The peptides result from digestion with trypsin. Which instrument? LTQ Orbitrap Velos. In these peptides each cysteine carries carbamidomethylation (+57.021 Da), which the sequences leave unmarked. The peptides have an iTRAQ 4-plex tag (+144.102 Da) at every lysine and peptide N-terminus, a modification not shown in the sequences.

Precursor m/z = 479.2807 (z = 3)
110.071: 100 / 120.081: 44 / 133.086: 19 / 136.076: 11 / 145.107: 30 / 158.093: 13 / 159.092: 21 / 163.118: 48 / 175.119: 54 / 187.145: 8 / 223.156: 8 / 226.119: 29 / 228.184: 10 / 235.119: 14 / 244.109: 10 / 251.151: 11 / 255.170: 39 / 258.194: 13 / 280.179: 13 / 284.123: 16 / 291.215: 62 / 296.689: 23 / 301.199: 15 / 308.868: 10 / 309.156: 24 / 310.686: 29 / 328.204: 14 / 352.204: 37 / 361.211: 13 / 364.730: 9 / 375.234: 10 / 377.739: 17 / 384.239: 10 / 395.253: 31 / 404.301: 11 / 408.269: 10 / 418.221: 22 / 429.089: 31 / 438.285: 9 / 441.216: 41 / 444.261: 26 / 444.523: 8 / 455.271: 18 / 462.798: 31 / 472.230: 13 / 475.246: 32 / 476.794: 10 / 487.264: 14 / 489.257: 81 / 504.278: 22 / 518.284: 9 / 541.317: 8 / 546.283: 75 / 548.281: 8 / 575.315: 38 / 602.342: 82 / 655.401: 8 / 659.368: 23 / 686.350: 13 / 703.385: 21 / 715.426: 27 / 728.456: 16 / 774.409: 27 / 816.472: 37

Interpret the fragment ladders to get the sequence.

Precursor record: m/z 479.2807 | charge 3+ | neutral mass 1434.820 Da.

Reading the y ions from the C-terminus, with water plus a proton (19.018) as the start:
y1 175.119: +156.101 = R
y3 418.221: +243.102 = a gap consistent with D + Q, or E + N, or G + W
y4 489.257: +71.036 = A
y5 602.342: +113.085 = L/I
y6 715.426: +113.084 = L/I
y7 816.472: +101.046 = T
What is left from the last y ion to MH+: 619.36 = a gap that this step does not resolve

b series read N-terminus first; origin at a proton (1.007):
b1 258.194: +257.187 = L/I with the terminal +144.10
b2 395.253: +137.059 = H

The complement of y 816.472 lies 225.11 from b 395.253: a gap consistent with P + Q

Partial sequence: LH<225.11>TLLA<243.102>R. Leu and Ile weigh the same, so both are written L.

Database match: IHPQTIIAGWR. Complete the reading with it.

225.11: PQ, 225.111 by calculation
243.102: GW, 243.101 by calculation
Calculated mass 1434.822 Da; observed 1434.820 Da.

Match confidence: near certain
Fragment annotation:
* 175.12 = y1 +R
* 418.22 = y3 +GW
* 489.26 = y4 +A
* 602.34 = y5 +I
* 715.43 = y6 +I
* 816.47 = y7 +T
* 258.19 = b1 +I
* 395.25 = b2 +H
* 310.69 = b4^2 +PQ
* 361.21 = b5^2 +T
* 158.09 = y1-NH3
* 472.23 = y4-NH3
* 352.20 = b5-H2O^2
* 110.07 = imm. H
* 159.09 = imm. W